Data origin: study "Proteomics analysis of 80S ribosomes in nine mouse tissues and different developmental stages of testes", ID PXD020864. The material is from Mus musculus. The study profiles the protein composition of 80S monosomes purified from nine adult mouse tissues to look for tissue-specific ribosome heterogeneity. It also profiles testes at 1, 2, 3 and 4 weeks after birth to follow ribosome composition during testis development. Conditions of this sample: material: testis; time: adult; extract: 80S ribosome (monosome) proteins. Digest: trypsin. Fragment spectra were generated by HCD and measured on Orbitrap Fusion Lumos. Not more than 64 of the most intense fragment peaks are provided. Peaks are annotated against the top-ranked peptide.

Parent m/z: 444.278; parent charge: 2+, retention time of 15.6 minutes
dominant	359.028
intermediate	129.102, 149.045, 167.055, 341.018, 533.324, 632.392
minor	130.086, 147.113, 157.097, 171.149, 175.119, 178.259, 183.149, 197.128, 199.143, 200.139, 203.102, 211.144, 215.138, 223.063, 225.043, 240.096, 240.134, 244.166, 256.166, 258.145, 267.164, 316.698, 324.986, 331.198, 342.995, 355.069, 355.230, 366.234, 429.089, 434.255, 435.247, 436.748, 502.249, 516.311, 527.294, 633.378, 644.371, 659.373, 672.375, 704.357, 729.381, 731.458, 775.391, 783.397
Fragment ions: 175.119: y_1 | 434.255: y_3 | 533.324: y_4 | 267.164: y_4^2 | 632.392: y_5 | 316.698: y_5^2 | 731.458: y_6 | 366.234: y_6^2 | 157.097: b_2 | 256.166: b_3 | 355.230: b_4 | 129.102: a_2
What it could be:
1. GVVVVMKR - firm, 98%
Modified residues: none; Formula: C39H74N12O9S; Protein match: Large ribosomal subunit protein eL28 (Rpl28, P41105); Species: Mus musculus; Measured neutral mass: 886.541 Da; Order taken from the database: G1-V2, M6-K7